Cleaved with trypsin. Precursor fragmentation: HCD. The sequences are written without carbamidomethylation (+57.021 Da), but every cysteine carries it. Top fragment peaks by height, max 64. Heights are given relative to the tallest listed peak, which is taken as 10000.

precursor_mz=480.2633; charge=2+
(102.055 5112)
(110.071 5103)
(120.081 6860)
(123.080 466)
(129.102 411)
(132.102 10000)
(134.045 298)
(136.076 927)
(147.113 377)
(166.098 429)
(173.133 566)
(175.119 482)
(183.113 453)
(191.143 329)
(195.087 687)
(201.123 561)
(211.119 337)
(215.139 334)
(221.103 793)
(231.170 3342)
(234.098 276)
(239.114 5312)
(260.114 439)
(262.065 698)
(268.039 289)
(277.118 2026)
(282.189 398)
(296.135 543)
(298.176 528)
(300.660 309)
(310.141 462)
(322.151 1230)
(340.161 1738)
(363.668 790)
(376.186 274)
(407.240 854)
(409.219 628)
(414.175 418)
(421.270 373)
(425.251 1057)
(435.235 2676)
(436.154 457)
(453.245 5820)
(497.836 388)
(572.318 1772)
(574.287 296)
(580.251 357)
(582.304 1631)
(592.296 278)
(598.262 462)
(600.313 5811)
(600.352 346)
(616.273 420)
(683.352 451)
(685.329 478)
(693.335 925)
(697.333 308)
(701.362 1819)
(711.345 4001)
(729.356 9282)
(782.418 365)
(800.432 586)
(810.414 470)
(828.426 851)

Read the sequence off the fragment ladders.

In neutral form, the 2+ precursor at m/z 480.2633 has a mass of 958.512 Da.

b series (read from the N-terminus; start 1.007, a proton):
b2 239.114: +238.107 = a gap that could be H + T
b3 340.161: +101.047 = T
b4 453.245: +113.084 = L/I
b5 600.313: +147.068 = F
b6 729.356: +129.043 = E
b7 828.426: +99.070 = V
The whole peptide (MH+ - H2O) lies 113.08 above the last b ion, matching L/I

Putting the steps together: <238.107>TLFEVL. This is not a full sequence. L = Leu or Ile.

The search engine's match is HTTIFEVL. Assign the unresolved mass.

HT weighs 238.107, for the gap of 238.107.
The whole peptide comes to 958.512 Da, against 958.512 measured.

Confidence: very high, 99%
Fragment annotation:
102.06 imm E
110.07 imm H
120.08 imm F
132.10 y(1)
211.12 a(2)
215.14 TI internal
221.10 b(2)-H2O
231.17 y(2)
239.11 b(2)
277.12 FE internal
300.66 b(5)²⁺
322.15 b(3)-H2O
340.16 b(3)
376.19 FEV internal
425.25 a(4)
435.24 b(4)-H2O
453.25 b(4)
572.32 a(5)
582.30 b(5)-H2O
600.31 b(5)
701.36 a(6)
711.35 b(6)-H2O
729.36 b(6)
800.43 a(7)
810.41 b(7)-H2O
828.43 b(7)